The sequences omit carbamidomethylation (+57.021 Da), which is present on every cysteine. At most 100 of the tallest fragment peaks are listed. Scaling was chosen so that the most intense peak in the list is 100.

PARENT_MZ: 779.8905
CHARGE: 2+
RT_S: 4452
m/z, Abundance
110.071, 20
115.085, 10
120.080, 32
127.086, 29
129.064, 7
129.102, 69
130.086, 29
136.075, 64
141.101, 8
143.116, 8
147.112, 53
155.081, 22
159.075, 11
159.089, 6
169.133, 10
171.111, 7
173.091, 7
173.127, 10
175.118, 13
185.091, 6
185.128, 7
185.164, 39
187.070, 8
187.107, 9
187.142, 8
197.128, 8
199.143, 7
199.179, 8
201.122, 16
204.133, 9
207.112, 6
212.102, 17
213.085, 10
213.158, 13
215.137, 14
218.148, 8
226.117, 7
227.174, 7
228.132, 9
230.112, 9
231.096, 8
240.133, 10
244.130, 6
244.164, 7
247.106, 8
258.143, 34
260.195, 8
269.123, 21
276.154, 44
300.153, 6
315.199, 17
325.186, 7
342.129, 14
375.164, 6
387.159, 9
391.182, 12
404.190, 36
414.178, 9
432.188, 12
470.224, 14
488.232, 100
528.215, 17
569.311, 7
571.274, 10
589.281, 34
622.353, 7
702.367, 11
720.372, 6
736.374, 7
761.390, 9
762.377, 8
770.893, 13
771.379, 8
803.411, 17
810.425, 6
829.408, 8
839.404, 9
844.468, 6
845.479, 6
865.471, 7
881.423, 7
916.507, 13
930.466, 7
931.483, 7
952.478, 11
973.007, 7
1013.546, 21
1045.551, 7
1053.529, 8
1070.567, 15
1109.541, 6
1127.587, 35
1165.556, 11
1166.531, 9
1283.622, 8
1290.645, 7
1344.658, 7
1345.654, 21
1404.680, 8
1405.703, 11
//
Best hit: GPGGYGGPLTITPDEK, probability 0.99
Calculated monoisotopic mass: 1557.7675 Da
Precursor mass error: -0.7 ppm
Bonds covered: 13 of 15
Neutral mass: 1557.766 Da
Fragment assignments: 488.232: y4; 129.102: y1-H2O; 136.075: Y immonium; 147.112: y1; 276.154: y2; 404.190: a5; 1127.587: y11; 589.281: y5; 258.143: y2-H2O; 127.086: a2; 130.086: y1-NH3; 155.081: b2; 269.123: b4; 1013.546: y9; 803.411: y7; 528.215: b7-H2O; 212.102: b3; 1070.567: y10; 342.129: PDE internal; 215.137: LT internal; 470.224: y4-H2O; 432.188: b5; 391.182: y3; 952.478: b11-H2O; 702.367: y6; 571.274: y5-H2O; 213.085: PD internal; 839.404: b10-H2O; 414.178: b5-H2O; 771.379: p-NH3++; 1053.529: b12-H2O; 197.128: LT-H2O internal; 1283.622: b14; 1404.680: y14; 187.142: LT-CO internal; 1290.645: y12; 325.186: GGPL internal; 185.091: PD-CO internal; 375.164: PGGY internal

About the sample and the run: Recorded for this sample: organism: Homo sapiens; material: dental calculus (archaeological). Protein digestion was performed with trypsin. Acquired on Q Exactive Plus with HCD.